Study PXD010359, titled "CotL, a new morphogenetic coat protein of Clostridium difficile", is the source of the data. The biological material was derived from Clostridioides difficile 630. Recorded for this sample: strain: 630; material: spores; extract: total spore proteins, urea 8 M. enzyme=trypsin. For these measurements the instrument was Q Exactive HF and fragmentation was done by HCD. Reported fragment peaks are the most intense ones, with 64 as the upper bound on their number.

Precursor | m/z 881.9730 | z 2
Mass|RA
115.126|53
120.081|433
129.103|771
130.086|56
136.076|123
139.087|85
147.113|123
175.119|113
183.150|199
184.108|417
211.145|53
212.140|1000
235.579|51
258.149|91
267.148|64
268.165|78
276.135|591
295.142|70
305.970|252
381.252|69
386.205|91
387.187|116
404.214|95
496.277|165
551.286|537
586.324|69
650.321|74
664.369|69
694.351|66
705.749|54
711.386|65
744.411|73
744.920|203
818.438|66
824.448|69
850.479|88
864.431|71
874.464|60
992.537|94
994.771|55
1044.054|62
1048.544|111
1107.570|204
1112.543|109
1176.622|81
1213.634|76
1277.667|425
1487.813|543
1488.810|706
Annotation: y(1)+ +K = 147.113, y(3)+ +QE = 404.214, y(4)+ +F = 551.286, y(5)+ +I = 664.369, y(8)+ +TNL = 992.537, y(9)+ +D = 1107.570, y(11)+ +GI = 1277.667, b(2)+ +M[+15.9949]K = 276.135, b(7)++ = 386.205, b(13)+ = 1487.813, b(13)++ = 744.411, y(1)-H2O+ = 129.103, y(1)-NH3+ = 130.086, y(2)-H2O+ = 258.149, y(3)-NH3+ = 387.187, y(7)-NH3+ = 874.464, b(2)-CH4SO+ = 212.140, int. PLG = 268.165, int. PLGI = 381.252, int. PLGID = 496.277, immonium F = 120.081, b(13)+ M+1 = 1488.810
Peptide call: M[+15.9949]KPLGIDTNLIFQEK, very high, 99%
Chemical formula: C79H131N19O24S | Calculated mass: 1761.9335 Da | Error: -1.2 ppm | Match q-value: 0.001 | Protein match: 4-hydroxybutyrate dehydrogenase (4-hydroxybutanoate:NAD+ oxidoreductase) (4hbD, Q185L3) | Protein positions: 42-56 | Organism: Clostridioides difficile | Cleavage: one end was not made by the enzyme